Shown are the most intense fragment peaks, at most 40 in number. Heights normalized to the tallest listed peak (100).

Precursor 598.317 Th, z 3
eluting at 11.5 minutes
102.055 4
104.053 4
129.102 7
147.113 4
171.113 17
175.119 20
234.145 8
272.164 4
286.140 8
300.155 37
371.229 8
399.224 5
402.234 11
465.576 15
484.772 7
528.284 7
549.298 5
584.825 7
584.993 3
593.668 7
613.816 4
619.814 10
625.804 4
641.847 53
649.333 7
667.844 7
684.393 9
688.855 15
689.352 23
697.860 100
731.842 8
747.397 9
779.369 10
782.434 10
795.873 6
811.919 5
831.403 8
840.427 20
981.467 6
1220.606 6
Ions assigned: 175.12 y1, 484.77 y8++, 549.30 y9++, 613.82 y10++, 649.33 y11++, 697.86 y12++, 747.40 y13++, 811.92 y14++, 840.43 y15++, 171.11 b2, 300.16 b3, 399.22 b4, 688.86 y12-H2O++, 689.35 y12-NH3++, 272.16 a3, 371.23 a4, 286.14 internal GEV, 102.06 E immonium
Match: IGEVPAEEPERPASRR, 99%
Mods: none
Elemental formula: C75H125N25O26
Monoisotopic mass: 1791.9228 Da
Matched intensity: 59%
Bonds covered: 9 of 15
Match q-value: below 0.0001
Taxon: Akkermansia muciniphila
Measured neutral mass: 1791.929 Da
Stretches of unproven order: P9-R15

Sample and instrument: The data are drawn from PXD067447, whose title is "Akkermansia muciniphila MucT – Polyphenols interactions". Derived from Akkermansia muciniphila ATCC BAA-835. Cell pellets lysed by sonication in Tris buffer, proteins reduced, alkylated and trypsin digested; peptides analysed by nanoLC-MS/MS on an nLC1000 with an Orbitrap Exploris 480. Experimental condition: strain: MucT (ATCC BAA-835); material: cells; medium: basal medium; treatment: vehicle control; time: 12 h. Enzymatic digestion was performed using trypsin. The peptide ions were fragmented by HCD; the mass spectrometer was Orbitrap Exploris 480.